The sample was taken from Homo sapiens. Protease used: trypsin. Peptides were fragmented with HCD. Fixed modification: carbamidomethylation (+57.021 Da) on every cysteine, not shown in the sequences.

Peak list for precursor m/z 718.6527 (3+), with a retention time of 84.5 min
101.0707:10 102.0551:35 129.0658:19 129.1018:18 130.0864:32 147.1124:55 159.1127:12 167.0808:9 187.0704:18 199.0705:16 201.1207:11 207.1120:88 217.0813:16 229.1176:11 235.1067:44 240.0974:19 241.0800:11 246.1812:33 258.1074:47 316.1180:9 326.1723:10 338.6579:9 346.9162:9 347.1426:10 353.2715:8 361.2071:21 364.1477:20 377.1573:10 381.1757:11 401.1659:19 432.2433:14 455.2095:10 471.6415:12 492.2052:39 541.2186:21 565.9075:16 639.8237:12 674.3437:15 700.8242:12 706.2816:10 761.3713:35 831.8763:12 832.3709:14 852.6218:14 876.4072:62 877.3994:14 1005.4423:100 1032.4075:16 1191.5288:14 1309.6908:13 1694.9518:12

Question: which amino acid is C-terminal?
K = lysine.

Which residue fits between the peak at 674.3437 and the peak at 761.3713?
Taking the difference yields 87.0276, in agreement with serine (S), residue mass 87.0320.

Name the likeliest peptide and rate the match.
SFEQPSSEASVEDSNQADVK
Confidence: confident

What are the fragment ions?
101.07 is Q immonium | 102.06 is E immonium | 129.10 is y1-18 | 130.09 is y1-17 | 147.11 is y1 | 187.07 is internal AD | 199.07 is internal SE-18 | 201.12 is internal VE-28 | 207.11 is a2 | 217.08 is internal SE | 229.12 is internal VE | 235.11 is b2 | 240.10 is internal EQ-18 | 246.18 is y2 | 258.11 is internal EQ | 361.21 is y3 | 364.15 is b3 | 401.17 is internal PSSE | 432.24 is y4 | 492.21 is b4 | 674.34 is y6 | 761.37 is y7 | 831.88 is y16(2+) | 832.37 is y16(2+) M+1 | 876.41 is y8 | 1005.44 is y9 | 1032.41 is b10-18 | 1191.53 is y11

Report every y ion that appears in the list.
y1, y2, y3, y4, y6, y7, y8, y9, y11 and y16.

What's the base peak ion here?
That's y9 at m/z 1005.4423, in other words the last 9 residues (EDSNQADVK), charge 1+.

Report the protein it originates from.
DmX-like protein 1 (DMXL1, Q9Y485), residues 416 to 435.

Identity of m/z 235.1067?
At m/z 235.1067: b2, corresponding to the first 2 residues (SF), charge 1+.